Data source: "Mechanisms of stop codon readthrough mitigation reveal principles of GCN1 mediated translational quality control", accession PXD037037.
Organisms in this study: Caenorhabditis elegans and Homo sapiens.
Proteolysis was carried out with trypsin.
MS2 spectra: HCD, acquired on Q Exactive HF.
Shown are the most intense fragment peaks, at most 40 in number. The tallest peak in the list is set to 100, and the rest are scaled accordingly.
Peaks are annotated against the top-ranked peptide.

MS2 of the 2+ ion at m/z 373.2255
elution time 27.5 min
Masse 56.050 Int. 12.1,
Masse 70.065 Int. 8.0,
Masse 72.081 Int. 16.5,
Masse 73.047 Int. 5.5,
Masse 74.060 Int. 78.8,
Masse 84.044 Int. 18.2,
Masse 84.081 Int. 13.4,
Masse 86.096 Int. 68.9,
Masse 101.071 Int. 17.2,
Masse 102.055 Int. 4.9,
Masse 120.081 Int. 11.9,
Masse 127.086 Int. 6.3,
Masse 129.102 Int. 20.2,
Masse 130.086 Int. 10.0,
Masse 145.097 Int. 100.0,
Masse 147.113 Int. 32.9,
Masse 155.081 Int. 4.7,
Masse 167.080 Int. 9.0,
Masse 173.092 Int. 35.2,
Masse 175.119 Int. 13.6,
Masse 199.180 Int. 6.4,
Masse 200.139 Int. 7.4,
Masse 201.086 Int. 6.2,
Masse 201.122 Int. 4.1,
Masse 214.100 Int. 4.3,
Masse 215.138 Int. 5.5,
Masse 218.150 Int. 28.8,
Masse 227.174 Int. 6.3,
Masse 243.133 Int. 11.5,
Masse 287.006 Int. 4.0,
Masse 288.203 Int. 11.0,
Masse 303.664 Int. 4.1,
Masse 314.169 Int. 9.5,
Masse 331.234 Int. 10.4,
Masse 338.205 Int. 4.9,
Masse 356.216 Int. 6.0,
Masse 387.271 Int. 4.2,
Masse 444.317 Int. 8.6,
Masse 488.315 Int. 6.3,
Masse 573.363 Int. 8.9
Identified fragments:
m/z 147.113: y1
m/z 218.150: y2
m/z 331.234: y3
m/z 444.317: y4
m/z 573.363: y5
m/z 173.092: b2
m/z 129.102: y1-18
m/z 130.086: y1-17
m/z 200.139: y2-18
m/z 201.122: y2-17
m/z 155.081: b2-18
m/z 74.060: a1
m/z 145.097: a2
m/z 199.180: int LL-28
m/z 201.086: int AE
m/z 215.138: int EL-28
m/z 227.174: int LL
m/z 243.133: int EL
m/z 314.169: int AEL
m/z 338.205: int ELL-18
m/z 356.216: int ELL
m/z 84.044: imm. E-18
m/z 84.081: imm. K-17
m/z 86.096: imm. L/I
m/z 102.055: imm. E
Proposed sequence: TAELLAK (confidence 99%)
Elemental formula: C33H60N8O11
Calculated mass: 744.4382 Da
Precursor error: -2.3 ppm
Bonds covered: 5 of 6
Protein's organism: Homo sapiens
Order not fixed by the main ion series: T1-A2